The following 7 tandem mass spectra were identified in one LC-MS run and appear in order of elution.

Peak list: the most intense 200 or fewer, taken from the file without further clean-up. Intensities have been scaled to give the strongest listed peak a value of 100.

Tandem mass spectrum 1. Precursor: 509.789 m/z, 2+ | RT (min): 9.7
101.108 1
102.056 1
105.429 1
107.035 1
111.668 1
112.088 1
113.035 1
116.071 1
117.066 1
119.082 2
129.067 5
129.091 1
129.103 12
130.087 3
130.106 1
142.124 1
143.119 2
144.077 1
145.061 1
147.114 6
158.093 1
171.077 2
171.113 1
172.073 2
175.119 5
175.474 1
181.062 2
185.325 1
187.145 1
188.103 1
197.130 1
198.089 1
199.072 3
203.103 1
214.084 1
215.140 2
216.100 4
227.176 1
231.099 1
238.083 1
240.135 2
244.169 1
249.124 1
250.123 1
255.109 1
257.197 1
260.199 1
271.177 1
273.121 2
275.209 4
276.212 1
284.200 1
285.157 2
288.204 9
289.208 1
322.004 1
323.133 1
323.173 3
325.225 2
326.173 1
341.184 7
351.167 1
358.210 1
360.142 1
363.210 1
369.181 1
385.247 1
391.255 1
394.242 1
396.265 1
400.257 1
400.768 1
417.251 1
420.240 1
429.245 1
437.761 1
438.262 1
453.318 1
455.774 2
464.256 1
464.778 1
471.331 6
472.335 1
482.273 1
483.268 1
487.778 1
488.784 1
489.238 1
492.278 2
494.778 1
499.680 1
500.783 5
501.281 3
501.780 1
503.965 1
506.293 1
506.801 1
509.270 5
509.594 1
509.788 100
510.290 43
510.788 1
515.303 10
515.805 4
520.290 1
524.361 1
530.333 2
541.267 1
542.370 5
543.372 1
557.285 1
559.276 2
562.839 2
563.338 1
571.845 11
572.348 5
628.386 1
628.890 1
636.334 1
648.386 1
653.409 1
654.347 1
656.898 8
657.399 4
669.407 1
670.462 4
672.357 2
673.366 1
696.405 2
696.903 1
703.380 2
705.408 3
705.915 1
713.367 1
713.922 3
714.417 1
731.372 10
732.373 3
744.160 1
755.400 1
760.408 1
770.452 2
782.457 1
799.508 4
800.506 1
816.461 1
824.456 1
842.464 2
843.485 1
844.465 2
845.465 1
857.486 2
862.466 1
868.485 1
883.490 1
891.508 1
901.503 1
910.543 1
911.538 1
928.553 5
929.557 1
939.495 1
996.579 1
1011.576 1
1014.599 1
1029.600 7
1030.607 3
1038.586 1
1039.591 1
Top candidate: GSSTRIELR
P(correct): 99%
Annotation: 509.788 = parent²⁺, 510.290 = parent²⁺ isotope, 731.372 = b7, 288.204 = y2, 500.783 = parent-H2O²⁺, 175.119 = y1, 501.281 = parent-H2O²⁺ isotope, 732.373 = b7 isotope, 844.465 = b8, 703.380 = a7, 857.486 = y7-NH3, 770.452 = y6-NH3, 530.333 = y4, 501.780 = parent-H2O²⁺ 2nd isotope, 102.056 = immonium E, 214.084 = b3-H2O, 158.093 = y1-NH3, 417.251 = y3, 145.061 = b2, 669.407 = y5-NH3, 289.208 = y2 isotope, 489.238 = b5, 437.761 = y7²⁺, 845.465 = b8 isotope, 394.242 = y6²⁺, 713.367 = b7-H2O, 112.088 = immonium R-NH3, 816.461 = a8, 271.177 = y2-NH3, 117.066 = a2, 438.262 = y7²⁺ isotope, 429.245 = y7-NH3²⁺, 510.788 = parent²⁺ 2nd isotope

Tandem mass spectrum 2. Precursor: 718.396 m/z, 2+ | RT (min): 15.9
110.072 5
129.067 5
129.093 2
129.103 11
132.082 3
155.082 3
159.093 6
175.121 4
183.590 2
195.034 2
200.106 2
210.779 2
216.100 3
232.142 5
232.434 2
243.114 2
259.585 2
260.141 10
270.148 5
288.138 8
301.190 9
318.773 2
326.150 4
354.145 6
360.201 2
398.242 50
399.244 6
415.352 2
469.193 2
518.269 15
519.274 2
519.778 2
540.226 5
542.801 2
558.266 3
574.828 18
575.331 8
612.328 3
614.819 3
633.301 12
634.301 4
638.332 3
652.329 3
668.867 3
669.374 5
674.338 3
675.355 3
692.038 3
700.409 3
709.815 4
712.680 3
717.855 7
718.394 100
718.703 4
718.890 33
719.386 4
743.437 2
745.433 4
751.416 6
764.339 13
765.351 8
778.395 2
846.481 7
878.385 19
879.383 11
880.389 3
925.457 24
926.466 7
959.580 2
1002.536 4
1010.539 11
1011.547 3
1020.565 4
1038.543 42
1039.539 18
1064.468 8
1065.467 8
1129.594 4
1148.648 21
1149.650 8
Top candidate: TWPARPSEIPPGK
P(correct): 90%
Annotation: 718.394 = parent²⁺, 398.242 = y4, 1038.543 = b9, 718.890 = parent²⁺ isotope, 925.457 = b8, 1148.648 = y11, 1039.539 = b9 isotope, 574.828 = y11²⁺, 129.103 = y1-H2O, 260.141 = a2, 301.190 = y3, 288.138 = b2, 575.331 = y11²⁺ isotope, 1149.650 = y11 isotope, 926.466 = b8 isotope, 159.093 = immonium W, 399.244 = y4 isotope, 719.386 = parent²⁺ 2nd isotope, 638.332 = internal-PARPSE, 155.082 = internal-PG, 612.328 = b5, 519.778 = b9²⁺

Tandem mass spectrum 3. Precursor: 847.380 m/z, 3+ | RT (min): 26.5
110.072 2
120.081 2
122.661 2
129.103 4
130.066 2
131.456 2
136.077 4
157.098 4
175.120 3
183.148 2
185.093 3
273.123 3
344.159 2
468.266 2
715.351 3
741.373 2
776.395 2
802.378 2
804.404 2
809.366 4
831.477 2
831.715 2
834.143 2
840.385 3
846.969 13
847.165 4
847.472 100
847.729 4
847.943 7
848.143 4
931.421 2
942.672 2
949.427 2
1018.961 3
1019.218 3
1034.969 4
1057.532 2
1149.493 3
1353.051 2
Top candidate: NSAALESYSPEELAEM[+15.9949]SPQDAER
P(correct): 90%
Annotation: 809.366 = y14²⁺, 136.077 = immonium Y, 1149.493 = y10, 175.120 = y1, 273.123 = b3, 715.351 = y6, 949.427 = y8, 802.378 = y7, 344.159 = b4

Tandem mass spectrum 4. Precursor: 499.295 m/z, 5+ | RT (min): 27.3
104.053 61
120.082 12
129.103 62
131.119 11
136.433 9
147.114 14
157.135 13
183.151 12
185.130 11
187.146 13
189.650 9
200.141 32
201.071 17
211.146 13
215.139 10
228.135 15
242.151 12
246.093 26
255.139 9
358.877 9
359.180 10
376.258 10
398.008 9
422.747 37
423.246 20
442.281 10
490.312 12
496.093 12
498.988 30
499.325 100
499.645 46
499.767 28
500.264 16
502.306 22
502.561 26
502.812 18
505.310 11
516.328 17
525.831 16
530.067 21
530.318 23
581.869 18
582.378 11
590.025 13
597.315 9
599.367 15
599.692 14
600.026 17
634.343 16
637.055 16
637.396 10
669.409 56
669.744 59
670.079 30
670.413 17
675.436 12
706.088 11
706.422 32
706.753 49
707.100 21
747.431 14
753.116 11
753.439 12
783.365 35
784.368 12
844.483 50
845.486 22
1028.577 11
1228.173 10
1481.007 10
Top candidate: MNIQPLGDRVVIKALPLEEKTK
P(correct): 90%
Annotation: 129.103 = y1-H2O, 104.053 = immonium M, 669.744 = y18³⁺ isotope, 669.409 = y18³⁺, 844.483 = y7, 422.747 = y7²⁺, 670.079 = y18³⁺ 2nd isotope, 246.093 = b2, 845.486 = y7 isotope, 423.246 = y7²⁺ isotope, 670.413 = y18³⁺ 3rd isotope, 637.055 = y17³⁺, 634.343 = y5, 599.367 = y16³⁺, 747.431 = y6, 147.114 = y1, 359.180 = b3, 376.258 = y3

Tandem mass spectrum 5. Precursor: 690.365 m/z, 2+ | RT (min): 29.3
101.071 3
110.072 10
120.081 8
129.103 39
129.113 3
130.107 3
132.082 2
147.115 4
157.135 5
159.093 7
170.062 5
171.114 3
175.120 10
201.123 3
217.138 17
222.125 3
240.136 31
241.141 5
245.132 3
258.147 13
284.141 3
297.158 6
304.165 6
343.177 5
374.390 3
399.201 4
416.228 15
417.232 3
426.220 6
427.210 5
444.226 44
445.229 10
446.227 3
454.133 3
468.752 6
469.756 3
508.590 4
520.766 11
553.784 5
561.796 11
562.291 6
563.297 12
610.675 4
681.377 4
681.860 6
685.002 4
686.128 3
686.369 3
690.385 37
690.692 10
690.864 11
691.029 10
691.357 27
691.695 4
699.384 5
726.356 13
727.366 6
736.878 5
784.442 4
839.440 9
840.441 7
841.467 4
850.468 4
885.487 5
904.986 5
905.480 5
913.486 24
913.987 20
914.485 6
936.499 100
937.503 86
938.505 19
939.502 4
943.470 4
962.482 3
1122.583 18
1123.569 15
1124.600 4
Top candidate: EKWPLYFPGSR
P(correct): 99%
Annotation: 936.499 = y8, 937.503 = y8 isotope, 444.226 = b3, 240.136 = b2-H2O, 938.505 = y8 2nd isotope, 1122.583 = y9, 416.228 = y4, 726.356 = y6, 258.147 = b2, 563.297 = y5, 561.796 = y9²⁺, 445.229 = b3 isotope, 175.120 = y1, 839.440 = y7, 120.081 = immonium F, 159.093 = immonium W, 840.441 = y7 isotope, 727.366 = y6 isotope, 426.220 = b3-H2O, 468.752 = y8²⁺, 241.141 = b2-H2O isotope, 939.502 = y8 3rd isotope, 399.201 = y4-NH3, 417.232 = y4 isotope, 129.113 = immonium R, 284.141 = internal-WP, 245.132 = internal-FP

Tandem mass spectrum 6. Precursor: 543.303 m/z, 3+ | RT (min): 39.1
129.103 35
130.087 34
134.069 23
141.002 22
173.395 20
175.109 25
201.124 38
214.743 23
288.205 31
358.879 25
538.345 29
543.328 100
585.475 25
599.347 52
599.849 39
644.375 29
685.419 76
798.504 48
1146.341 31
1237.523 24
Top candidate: TTDIGDNLIFHLIR
P(correct): 90%
Annotation: 685.419 = y5, 599.347 = y10²⁺, 798.504 = y6, 599.849 = y10²⁺ isotope, 288.205 = y2, 538.345 = y4, 175.109 = a2

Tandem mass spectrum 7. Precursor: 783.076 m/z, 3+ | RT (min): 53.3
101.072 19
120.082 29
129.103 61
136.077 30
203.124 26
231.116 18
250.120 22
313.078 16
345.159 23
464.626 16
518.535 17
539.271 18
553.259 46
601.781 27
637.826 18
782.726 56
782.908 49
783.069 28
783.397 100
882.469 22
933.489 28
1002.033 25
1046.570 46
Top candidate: MVNIAMHGHNPVLSEMVVAAAR
P(correct): 90%
Annotation: 553.259 = b10²⁺, 1046.570 = y10, 933.489 = y9, 783.069 = parent³⁺, 601.781 = b11²⁺, 203.124 = a2, 1002.033 = y19²⁺, 345.159 = b3, 231.116 = b2

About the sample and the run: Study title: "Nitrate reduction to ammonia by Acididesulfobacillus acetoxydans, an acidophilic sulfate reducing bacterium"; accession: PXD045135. The material is from Acididesulfobacillus acetoxydans. Acididesulfobacillus acetoxydans, an acidophilic sulfate reducer, was grown with nitrate or sulfate as electron acceptor to find enzymes of dissimilatory nitrate reduction to ammonium. Comparative proteomics of four biological replicates per condition was performed. Conditions of this sample: strain: DSM 29876; material: cells; medium: anoxic basal medium with glycerol and yeast extract; time: mid-exponential phase; treatment: sulfate as electron acceptor (20 mM sulfate). The proteins were cleaved with trypsin. Instrument used: Orbitrap Exploris 480. Fragmentation used: HCD.